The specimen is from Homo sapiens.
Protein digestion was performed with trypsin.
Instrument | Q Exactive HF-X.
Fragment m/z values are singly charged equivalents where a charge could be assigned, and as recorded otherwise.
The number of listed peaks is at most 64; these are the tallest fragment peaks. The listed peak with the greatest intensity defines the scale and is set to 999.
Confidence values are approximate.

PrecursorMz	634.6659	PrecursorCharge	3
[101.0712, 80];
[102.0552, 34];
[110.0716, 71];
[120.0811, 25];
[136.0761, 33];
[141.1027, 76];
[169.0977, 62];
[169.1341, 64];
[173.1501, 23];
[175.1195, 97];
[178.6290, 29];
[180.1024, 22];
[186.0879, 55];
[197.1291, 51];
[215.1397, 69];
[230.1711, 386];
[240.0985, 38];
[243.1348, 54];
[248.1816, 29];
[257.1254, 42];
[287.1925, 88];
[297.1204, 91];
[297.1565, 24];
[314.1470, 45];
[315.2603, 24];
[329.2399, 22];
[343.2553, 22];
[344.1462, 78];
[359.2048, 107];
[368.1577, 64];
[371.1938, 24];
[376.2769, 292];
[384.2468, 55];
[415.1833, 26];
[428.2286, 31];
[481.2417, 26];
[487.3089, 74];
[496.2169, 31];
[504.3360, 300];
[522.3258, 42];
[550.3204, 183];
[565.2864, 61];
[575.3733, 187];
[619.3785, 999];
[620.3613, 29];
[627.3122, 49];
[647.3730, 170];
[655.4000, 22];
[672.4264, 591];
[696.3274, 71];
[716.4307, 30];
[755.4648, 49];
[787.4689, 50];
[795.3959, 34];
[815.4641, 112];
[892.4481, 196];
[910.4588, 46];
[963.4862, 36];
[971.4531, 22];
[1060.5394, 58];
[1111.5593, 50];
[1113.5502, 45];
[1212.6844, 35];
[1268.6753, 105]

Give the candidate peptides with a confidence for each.
LEQGQAIDDLM[Oxidation]PAQK[TMT6plex] 99%

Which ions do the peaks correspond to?
  101.0712 immonium Q
  102.0552 immonium E
  215.1397 a2
  230.1711 whole tag
  243.1348 b2
  257.1254 internal GQA
  297.1565 internal PAQ
  314.1470 internal QGQ
  344.1462 internal IDD
  371.1938 b3
  376.2769 y1
  415.1833 internal AIDD
  487.3089 y2-NH3
  504.3360 y2
  575.3733 y3
  627.3122 b6
  655.4000 y4-NH3
  672.4264 y4
  755.4648 y5-CH4SO

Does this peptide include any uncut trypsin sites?
Zero missed sites.

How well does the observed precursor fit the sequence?
That is an error of -0.4 ppm, since the calculated m/z is 634.6662.